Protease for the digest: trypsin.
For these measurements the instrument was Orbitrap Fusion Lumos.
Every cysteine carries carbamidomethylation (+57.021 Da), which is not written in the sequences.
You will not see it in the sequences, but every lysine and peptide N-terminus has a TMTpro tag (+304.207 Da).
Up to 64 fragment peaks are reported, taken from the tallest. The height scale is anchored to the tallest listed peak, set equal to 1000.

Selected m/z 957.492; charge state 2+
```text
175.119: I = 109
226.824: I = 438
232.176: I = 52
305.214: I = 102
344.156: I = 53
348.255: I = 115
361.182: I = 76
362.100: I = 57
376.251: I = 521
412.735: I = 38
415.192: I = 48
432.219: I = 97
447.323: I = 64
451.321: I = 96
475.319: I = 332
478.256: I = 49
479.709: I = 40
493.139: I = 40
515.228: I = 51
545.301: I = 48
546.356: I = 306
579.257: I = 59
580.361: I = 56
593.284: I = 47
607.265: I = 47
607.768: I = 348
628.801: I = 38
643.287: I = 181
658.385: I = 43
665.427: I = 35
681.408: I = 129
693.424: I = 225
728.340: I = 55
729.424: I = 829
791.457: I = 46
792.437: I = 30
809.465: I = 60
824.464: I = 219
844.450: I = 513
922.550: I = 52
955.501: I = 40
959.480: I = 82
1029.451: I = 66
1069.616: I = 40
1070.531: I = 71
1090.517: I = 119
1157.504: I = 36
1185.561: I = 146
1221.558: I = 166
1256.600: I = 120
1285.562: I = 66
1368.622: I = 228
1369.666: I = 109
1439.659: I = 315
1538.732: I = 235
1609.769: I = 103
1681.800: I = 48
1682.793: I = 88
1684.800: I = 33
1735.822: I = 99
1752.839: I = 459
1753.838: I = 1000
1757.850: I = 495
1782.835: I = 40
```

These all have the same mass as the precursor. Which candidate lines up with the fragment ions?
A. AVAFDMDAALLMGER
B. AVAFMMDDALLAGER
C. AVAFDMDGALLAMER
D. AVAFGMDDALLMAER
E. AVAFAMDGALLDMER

Best fit: B

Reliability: 0.99
Fragment annotation:
m/z 175.12: y1
m/z 361.18: y3
m/z 432.22: y4
m/z 545.30: y5
m/z 658.39: y6
m/z 729.42: y7
m/z 844.45: y8
m/z 959.48: y9
m/z 1090.52: y10
m/z 1221.56: y11
m/z 1368.62: y12
m/z 1439.66: y13
m/z 1538.73: y14
m/z 376.25: b1
m/z 475.32: b2
m/z 546.36: b3
m/z 693.42: b4
m/z 824.46: b5
m/z 955.50: b6
m/z 1070.53: b7
m/z 1185.56: b8
m/z 1256.60: b9
m/z 344.16: y3-NH3
m/z 415.19: y4-NH3
m/z 348.26: a1
m/z 447.32: a2
m/z 665.43: a4
m/z 362.10: int(MDD)
m/z 493.14: int(MMDD)
m/z 305.21: cleaved tag
Probable co-eluting peptide: M[Oxidation]EFDDAQGALGAYLFLQTEK (3+, m/z 957.83): y1 451.32, y2 580.36, y3 681.41, y4 809.47, y5 922.55, b6 1029.45, y6 1069.62, b7 1157.50, b9 1285.56